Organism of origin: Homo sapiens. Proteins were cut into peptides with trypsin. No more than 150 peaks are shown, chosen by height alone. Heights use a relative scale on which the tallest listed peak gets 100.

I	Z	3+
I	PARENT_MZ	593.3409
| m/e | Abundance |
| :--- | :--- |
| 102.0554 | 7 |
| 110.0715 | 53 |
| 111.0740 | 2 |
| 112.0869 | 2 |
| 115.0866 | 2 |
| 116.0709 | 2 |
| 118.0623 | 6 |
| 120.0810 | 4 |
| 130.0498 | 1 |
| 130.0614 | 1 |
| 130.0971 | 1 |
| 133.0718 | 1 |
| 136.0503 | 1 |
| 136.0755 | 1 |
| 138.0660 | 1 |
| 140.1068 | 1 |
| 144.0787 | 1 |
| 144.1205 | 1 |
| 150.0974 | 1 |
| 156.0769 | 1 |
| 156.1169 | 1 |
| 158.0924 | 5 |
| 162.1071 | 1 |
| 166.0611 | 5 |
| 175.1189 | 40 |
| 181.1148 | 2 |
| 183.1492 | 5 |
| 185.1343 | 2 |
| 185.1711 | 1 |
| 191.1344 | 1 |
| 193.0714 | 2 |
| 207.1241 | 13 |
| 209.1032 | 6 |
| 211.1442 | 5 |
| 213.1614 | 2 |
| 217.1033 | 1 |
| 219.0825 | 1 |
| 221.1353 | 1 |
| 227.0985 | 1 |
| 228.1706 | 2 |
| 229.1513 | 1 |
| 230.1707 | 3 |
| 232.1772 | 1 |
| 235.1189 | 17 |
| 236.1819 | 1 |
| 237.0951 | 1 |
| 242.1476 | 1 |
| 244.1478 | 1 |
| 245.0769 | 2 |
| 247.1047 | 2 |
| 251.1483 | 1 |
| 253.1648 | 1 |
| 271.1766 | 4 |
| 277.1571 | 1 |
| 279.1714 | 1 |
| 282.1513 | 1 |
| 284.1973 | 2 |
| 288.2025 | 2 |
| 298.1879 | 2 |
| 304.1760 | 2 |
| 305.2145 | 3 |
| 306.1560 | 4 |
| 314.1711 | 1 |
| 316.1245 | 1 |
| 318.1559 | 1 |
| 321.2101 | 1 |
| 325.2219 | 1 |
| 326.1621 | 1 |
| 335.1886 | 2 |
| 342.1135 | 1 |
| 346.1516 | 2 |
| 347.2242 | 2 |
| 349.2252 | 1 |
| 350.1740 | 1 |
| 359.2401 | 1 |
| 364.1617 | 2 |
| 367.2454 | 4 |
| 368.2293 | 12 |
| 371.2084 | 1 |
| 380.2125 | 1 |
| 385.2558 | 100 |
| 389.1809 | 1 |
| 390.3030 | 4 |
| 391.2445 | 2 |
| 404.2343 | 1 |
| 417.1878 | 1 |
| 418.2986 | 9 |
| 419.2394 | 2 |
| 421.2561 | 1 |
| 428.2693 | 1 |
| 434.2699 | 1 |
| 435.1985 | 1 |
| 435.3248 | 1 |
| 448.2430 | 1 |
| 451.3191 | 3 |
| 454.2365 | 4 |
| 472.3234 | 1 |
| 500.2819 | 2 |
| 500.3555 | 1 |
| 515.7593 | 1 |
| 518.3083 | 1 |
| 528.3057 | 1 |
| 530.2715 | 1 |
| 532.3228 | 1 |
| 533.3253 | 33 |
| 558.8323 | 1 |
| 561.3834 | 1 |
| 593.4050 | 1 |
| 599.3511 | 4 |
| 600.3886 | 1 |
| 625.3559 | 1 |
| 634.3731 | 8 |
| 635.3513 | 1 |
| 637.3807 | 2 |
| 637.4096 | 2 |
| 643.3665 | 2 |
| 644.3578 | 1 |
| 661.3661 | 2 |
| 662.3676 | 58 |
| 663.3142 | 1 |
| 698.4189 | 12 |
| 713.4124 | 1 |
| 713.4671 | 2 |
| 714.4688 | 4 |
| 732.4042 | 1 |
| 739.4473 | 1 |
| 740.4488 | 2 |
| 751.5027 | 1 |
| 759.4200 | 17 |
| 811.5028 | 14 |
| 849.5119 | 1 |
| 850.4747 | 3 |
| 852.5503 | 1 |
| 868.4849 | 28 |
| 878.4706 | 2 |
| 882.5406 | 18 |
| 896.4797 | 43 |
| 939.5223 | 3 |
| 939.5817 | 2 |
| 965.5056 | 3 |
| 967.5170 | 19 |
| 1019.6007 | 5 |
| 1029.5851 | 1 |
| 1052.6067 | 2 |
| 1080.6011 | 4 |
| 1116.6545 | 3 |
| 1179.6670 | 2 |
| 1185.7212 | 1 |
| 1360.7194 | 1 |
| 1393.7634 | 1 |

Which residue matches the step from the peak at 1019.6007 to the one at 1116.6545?
Difference 97.0538, in line with proline (P) (residue mass 97.0528).

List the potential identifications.
(tmtpro)-IDEPHAIVVDPLR
ID confidence: near certain

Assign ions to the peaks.
385.2558,y(3)
662.3676,b(3)
110.0715,Imm-H
896.4797,b(5)
175.1189,y(1)
533.3253,b(2)
868.4849,a(5)
967.5170,b(6)
882.5406,y(8)
759.4200,b(4)
235.1189,PH internal
811.5028,y(7)
207.1241,PH-CO internal
368.2293,y(3)-NH3
698.4189,y(6)
418.2986,b(1)
634.3731,a(3)
102.0554,Imm-E
209.1032,HA internal
183.1492,PL-CO internal
211.1442,PL internal
1019.6007,y(9)
158.0924,y(1)-NH3
599.3511,y(5)
1080.6011,b(7)
306.1560,PHA internal
367.2454,y(3)-H2O
271.1766,y(2)-NH3
390.3030,a(1)
305.2145,intact tag
939.5223,a(6)
1116.6545,y(10)
288.2025,y(2)
1179.6670,b(8)
1052.6067,a(7)
112.0869,Imm-R-NH3
111.0740,Imm-H isotope
284.1973,AIV internal
500.2819,y(4)
245.0769,DE internal
419.2394,PHAI internal
346.1516,EPH-H2O internal
878.4706,b(5)-H2O
213.1614,IV internal
364.1617,EPH internal
314.1711,VVD internal
1360.7194,y(12)
644.3578,b(3)-H2O
518.3083,PHAIV internal
435.1985,EPHA internal
1393.7634,b(10)
421.2561,HAIV internal
558.8323,y(10)++

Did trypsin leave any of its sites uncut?
No, none.

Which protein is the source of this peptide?
Prolow-density lipoprotein receptor-related protein 1 (LRP1, Q07954), residues 4000 to 4012.

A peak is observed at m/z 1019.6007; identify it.
m/z 1019.6007 represents y(9), namely the last 9 residues (HAIVVDPLR), charge 1+.